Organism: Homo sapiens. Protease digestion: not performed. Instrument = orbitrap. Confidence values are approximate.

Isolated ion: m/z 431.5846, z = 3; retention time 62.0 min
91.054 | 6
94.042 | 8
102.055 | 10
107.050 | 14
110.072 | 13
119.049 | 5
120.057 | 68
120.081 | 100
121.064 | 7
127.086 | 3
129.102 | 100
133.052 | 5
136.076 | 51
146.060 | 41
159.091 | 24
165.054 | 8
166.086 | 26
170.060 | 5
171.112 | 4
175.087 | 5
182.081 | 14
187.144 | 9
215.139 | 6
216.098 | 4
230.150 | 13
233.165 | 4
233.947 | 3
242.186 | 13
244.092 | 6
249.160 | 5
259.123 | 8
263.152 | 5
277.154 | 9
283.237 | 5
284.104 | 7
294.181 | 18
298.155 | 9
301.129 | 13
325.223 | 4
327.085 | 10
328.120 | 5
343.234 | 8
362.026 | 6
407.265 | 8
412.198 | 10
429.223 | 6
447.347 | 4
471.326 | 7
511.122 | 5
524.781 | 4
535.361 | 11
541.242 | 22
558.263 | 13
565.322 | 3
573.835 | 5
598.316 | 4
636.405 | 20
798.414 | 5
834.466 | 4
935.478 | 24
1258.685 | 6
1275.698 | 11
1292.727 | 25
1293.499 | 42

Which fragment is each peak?
166.086: y_1
294.181: y_2
407.265: y_3
535.361: y_4
636.405: y_5
429.223: b_3
558.263: b_4
277.154: y_2-17
298.155: b_2-17
412.198: b_3-17
541.242: b_4-17
1292.727: precursor
325.223: internal-TKL-18
343.234: internal-TKL
471.326: internal-TKLK
102.055: imm(E)
120.081: imm(F)
159.091: imm(W)

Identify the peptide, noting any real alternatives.
KWNEVTKLKF
Probability: 99%
Also possible: none close